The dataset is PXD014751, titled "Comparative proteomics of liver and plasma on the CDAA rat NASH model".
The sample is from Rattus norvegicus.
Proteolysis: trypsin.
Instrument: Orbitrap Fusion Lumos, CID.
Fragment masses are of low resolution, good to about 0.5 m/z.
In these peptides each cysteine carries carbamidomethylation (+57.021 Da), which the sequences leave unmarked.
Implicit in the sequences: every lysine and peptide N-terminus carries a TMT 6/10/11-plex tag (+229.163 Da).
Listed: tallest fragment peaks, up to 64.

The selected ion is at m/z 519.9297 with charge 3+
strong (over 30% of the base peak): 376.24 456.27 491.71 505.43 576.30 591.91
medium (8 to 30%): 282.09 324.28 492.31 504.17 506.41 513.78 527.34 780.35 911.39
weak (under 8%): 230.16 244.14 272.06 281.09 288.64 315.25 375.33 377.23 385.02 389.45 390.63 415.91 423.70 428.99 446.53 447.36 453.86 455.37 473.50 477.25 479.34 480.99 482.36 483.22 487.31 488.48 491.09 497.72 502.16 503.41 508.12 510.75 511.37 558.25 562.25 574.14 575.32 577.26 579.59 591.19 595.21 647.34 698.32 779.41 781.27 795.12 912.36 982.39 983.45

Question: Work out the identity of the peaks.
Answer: y7^2 or b7^2 = 491.71 | y2 = 505.43 | y1 = 376.24 | b9^2 = 591.91 | b6^2 = 456.27 | y3 = 576.30 | b8^2 = 527.34 | b6 = 911.39 | b5 = 780.35 | y2 iso1 = 506.41 | y4^2 = 324.28 | b7 = 982.39 | y4 = 647.34 | y3 iso1 = 577.26 | b5 iso1 = 781.27 | b6 iso1 = 912.36 | y1 iso1 = 377.23 | b5^2 = 390.63 | y2-H2O = 487.31 | b7 iso1 = 983.45

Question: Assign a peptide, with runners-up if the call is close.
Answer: CADFGMAAEK
Estimated confidence: confident, 99%

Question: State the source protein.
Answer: Propionyl-CoA carboxylase beta chain, mitochondrial (Pccb, P07633), residues 92 to 101.

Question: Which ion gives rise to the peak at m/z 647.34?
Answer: Identity of m/z 647.34: y4 - the last 4 residues (AAEK), charge 1+.

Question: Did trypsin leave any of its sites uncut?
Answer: No missed sites.